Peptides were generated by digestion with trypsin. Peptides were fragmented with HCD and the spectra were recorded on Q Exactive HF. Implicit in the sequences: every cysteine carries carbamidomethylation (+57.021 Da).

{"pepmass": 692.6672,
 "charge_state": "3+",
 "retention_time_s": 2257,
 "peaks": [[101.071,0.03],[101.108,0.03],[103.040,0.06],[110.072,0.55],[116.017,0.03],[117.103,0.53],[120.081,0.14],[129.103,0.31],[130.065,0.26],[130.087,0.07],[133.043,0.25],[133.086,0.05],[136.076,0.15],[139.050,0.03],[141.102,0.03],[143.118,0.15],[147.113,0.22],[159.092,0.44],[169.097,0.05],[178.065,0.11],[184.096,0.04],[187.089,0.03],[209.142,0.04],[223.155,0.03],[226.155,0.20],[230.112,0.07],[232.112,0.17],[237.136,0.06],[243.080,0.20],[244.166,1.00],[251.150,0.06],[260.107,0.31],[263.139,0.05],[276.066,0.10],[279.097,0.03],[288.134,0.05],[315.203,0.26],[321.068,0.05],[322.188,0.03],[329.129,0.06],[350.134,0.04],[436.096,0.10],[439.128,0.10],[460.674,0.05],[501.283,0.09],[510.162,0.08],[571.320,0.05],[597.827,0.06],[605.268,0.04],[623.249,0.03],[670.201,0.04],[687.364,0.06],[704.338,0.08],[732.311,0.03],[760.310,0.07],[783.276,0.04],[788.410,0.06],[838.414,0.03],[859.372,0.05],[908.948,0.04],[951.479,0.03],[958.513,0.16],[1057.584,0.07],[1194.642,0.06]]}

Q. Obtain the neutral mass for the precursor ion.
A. 2074.980 Da, i.e. (m/z − 1.00728) × 3.

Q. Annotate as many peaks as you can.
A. {"Imm-K": 101.108, "Imm-H": 110.072, "y1-H2O": 129.103, "y1-NH3": 130.087, "Imm-C(cam)": 133.043, "Imm-Y": 136.076, "internal AP-CO": 141.102, "y1": 147.113, "Imm-W": 159.092, "internal AP": 169.097, "internal LH-CO": 223.155, "y2-H2O": 226.155, "a2": 232.112, "internal HV": 237.136, "y2": 244.166, "internal LH": 251.150, "b2": 260.107, "internal CD": 276.066, "internal DY": 279.097, "internal TW": 288.134, "y3": 315.203, "internal CC": 321.068, "internal ALH": 322.188, "internal DYA": 350.134, "internal CCD": 436.096, "internal CDY": 439.128, "y4": 501.283, "internal CDYA": 510.162, "y10²⁺": 597.827, "y5": 687.364, "y6": 788.410, "y15²⁺": 908.948, "y8": 958.513, "y9": 1057.584, "y10": 1194.642}

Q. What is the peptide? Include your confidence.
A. VCCDYALHVGITWWAPK, high

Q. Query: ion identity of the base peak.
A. At m/z 244.166: y2, corresponding to the last 2 residues (PK), charge 1+.

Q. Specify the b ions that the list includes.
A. b2.

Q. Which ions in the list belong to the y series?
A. y1, y2, y3, y4, y5, y6, y8, y9, y10 and y15.

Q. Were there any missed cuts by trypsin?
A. No site was missed.